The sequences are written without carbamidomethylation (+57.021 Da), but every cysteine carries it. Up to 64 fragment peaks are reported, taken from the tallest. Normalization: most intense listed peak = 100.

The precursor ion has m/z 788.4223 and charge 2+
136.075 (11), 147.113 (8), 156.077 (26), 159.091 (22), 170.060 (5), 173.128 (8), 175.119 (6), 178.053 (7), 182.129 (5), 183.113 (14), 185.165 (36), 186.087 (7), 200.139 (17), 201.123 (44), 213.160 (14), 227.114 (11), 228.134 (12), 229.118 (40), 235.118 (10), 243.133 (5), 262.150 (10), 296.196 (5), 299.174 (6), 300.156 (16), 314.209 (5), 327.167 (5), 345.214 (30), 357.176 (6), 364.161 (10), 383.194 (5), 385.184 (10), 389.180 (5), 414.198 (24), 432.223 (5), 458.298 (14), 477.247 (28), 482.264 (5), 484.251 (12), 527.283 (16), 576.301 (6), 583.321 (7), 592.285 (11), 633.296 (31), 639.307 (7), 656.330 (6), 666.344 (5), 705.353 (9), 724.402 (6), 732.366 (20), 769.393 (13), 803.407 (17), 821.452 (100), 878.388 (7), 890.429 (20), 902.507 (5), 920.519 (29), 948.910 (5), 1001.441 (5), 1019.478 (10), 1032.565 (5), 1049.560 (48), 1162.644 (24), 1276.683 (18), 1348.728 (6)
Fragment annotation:
y1	147.113
y3	345.214
y4	458.298
y6	724.402
y7	821.452
y8	920.519
y9	1049.560
y10	1162.644
y11	1276.683
b2	229.118
b3	300.156
b4	414.198
b5	527.283
b6	656.330
y8-H2O	902.507
a2	201.123
internal AN	186.087
internal NL-CO	200.139
internal NL	228.134
internal PH	235.118
internal LE	243.133
internal LAN	299.174
internal NLE	357.176
internal PHE	364.161
internal PHEL	477.247
Peptide: DLANLEVPHELPTK (confident, 99%)
PTMs: none; Error: -0.2 ppm; Intensity explained: 56%; Backbone bonds with an ion: 10 of 13; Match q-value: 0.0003; Protein: Transcriptional repressor p66-beta (Gatad2b, Q8VHR5); Position in protein: 53-66; Organism: Mus musculus

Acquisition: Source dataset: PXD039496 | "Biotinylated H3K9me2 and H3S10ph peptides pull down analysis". The sample material stems from Mus musculus. Mouse spermatogonial stem cells were differentiated in vitro for 48 h by co-culture with testicular somatic cells, and lysates were used for pull-down with biotinylated histone H3 peptides. Unmodified H3, H3K9me2 and H3S10ph peptide baits (three replicates each) were compared to identify modification-specific binding proteins. Conditions of this sample: strain: EGFP-SSC cell line; material: spermatogonial stem cell lysate; treatment: H3S10ph peptide bait; time: 48 h differentiation co-culture; extract: biotin-streptavidin peptide pull-down, on-bead digest. The peptides come from proteins digested with trypsin. The spectra were recorded on Orbitrap Fusion Lumos. Peaks come from MaxQuant's processed lists, in which most multiply charged fragments are given as 1+.